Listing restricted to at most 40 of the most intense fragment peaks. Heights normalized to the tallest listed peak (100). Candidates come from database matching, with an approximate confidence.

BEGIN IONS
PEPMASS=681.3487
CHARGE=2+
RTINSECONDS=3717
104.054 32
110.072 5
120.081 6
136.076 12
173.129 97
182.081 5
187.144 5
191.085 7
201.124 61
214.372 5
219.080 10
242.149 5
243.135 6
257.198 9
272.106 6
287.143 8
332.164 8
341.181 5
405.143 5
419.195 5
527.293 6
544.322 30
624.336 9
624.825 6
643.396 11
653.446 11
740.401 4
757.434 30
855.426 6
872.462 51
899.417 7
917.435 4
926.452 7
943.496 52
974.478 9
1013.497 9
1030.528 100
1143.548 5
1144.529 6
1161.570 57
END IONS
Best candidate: SLMSADNVRQQL
Estimated confidence: 99%
Modified residues: none; Molecular formula: C55H96N18O20S; Calculated mass: 1360.6769 Da; Mass error: +4.4 ppm; Bond coverage: 8 of 11; Measured neutral mass: 1360.683 Da; Residues whose order the peaks leave open: S1-L2, Q10-L12
Assigned peaks:
- imm. M, 104.054
- a2, 173.129
- internal MS-CO, 191.085
- b2, 201.124
- internal MS, 219.080
- y2-H2O, 242.149
- y2-NH3, 243.135
- b3, 332.164
- internal MSAD, 405.143
- b4, 419.195
- y4-NH3, 527.293
- y4, 544.322
- y5, 643.396
- y6-NH3, 740.401
- y6, 757.434
- y7-NH3, 855.426
- y7, 872.462
- y8, 943.496
- b9, 974.478
- y9-NH3, 1013.497
- y9, 1030.528
- y10-H2O, 1143.548
- y10, 1161.570

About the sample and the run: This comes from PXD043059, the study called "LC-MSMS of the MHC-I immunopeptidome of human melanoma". Species: Homo sapiens. Protease digestion: not performed. The peptides were measured on orbitrap.